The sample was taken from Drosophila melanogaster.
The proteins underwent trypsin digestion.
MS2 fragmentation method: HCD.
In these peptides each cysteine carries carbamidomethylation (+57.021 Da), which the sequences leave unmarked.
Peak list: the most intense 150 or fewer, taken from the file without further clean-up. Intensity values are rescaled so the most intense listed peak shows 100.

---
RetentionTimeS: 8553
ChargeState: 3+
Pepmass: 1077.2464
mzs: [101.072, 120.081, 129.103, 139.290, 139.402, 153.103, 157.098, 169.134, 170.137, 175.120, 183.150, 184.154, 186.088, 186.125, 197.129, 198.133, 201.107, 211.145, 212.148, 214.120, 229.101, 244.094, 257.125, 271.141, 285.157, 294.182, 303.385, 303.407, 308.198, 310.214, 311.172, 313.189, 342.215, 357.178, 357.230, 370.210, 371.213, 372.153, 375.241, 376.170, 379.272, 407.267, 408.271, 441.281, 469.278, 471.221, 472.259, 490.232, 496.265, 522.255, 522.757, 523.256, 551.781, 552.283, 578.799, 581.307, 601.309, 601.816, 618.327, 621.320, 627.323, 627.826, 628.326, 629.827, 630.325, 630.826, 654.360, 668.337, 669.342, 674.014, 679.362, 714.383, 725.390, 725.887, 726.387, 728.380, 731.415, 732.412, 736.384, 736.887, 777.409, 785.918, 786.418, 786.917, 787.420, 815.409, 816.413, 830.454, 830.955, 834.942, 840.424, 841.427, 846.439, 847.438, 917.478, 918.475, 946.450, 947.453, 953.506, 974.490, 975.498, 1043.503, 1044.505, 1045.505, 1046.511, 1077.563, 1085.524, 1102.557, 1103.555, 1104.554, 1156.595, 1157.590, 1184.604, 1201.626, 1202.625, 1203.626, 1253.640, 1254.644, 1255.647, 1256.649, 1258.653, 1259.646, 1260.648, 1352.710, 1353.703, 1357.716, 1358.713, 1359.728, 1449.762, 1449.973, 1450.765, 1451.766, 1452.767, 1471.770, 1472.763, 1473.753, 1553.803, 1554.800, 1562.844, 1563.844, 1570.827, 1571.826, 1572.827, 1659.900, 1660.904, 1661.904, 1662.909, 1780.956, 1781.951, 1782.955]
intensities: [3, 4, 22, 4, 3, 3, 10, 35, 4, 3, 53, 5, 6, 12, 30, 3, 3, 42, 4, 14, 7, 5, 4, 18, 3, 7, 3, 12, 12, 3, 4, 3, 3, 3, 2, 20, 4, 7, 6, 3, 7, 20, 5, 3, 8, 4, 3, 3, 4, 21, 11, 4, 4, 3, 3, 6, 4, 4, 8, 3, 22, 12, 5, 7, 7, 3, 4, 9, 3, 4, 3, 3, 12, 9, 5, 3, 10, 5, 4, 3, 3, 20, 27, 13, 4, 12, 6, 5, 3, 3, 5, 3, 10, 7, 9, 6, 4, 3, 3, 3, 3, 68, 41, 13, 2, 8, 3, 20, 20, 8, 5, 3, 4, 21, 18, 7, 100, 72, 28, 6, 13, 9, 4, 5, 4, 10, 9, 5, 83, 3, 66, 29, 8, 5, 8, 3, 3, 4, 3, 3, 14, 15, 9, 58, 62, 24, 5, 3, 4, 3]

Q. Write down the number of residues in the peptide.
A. 30 amino acid residues.

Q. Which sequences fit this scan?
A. KFVNEIDAGQVGVNVPIPVPLPMFSFTGTR (confidence 0.99)

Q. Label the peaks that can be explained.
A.
y1	175.120
y5	581.307
y6	668.337
y7	815.409
y8	946.450
y9	1043.503
y9^2	522.255
y10	1156.595
y10^2	578.799
y11	1253.640
y11^2	627.323
y12	1352.710
y13	1449.762
y13^2	725.390
y14	1562.844
y15	1659.900
y15^2	830.454
b3	375.241
b5	618.327
b6	731.415
b7	846.439
b8	917.478
b9	974.490
b10	1102.557
b10^2	551.781
b11	1201.626
b12	1258.653
b12^2	629.827
b13	1357.716
b13^2	679.362
b14	1471.770
b14^2	736.384
b15	1570.827
b15^2	785.918
b17	1780.956
b3-18	357.230
b4-17	472.259
b6-17	714.383
b10-17	1085.524
b11-17	1184.604
b12-17^2	621.320
b15-17	1553.803
b15-17^2	777.409
internal VG-28	129.103
internal VG	157.098
internal VP-28	169.134
internal PI-28	183.150
internal GQ	186.088
internal VN-28	186.125
internal VP	197.129
internal PM-28	201.107
internal PI	211.145
internal VN	214.120
internal PM	229.101
internal NE	244.094
internal AGQ	257.125
internal GVN	271.141
internal GQV	285.157
internal PVP	294.182
internal PIP	308.198
internal VPI	310.214
internal NVP	311.172
internal VNV	313.189
internal NEI	357.178
internal VGVN	370.210
internal DAGQ	372.153
internal PMF	376.170
internal VPIP	407.267
internal FVNE	490.232
imm Q	101.072
imm F	120.081
internal VP-28 isotope	170.137
internal PI-28 isotope	184.154
internal VP isotope	198.133
internal PI isotope	212.148
internal VGVN isotope	371.213
internal VPIP isotope	408.271
y9^2 isotope	522.757
y9^2 2nd isotope	523.256
b10^2 isotope	552.283
y11^2 isotope	627.826
y11^2 2nd isotope	628.326
b12^2 isotope	630.325
b12^2 2nd isotope	630.826
y6 isotope	669.342
y13^2 isotope	725.887
y13^2 2nd isotope	726.387
b6 isotope	732.412
b14^2 isotope	736.887
b15^2 isotope	786.418
b15^2 2nd isotope	786.917
b15^2 3rd isotope	787.420
y7 isotope	816.413
y15^2 isotope	830.955
b7 isotope	847.438
b8 isotope	918.475
y8 isotope	947.453
b9 isotope	975.498
y9 isotope	1044.505
y9 2nd isotope	1045.505
y9 3rd isotope	1046.511
b10 isotope	1103.555
b10 2nd isotope	1104.554
y10 isotope	1157.590
b11 isotope	1202.625
b11 2nd isotope	1203.626
y11 isotope	1254.644
y11 2nd isotope	1255.647
y11 3rd isotope	1256.649
b12 isotope	1259.646
b12 2nd isotope	1260.648
y12 isotope	1353.703
b13 isotope	1358.713
b13 2nd isotope	1359.728
y13 isotope	1450.765
y13 2nd isotope	1451.766
y13 3rd isotope	1452.767
b14 isotope	1472.763
b15-17 isotope	1554.800
y14 isotope	1563.844
b15 isotope	1571.826
b15 2nd isotope	1572.827
y15 isotope	1660.904
y15 2nd isotope	1661.904
y15 3rd isotope	1662.909
b17 isotope	1781.951
b17 2nd isotope	1782.955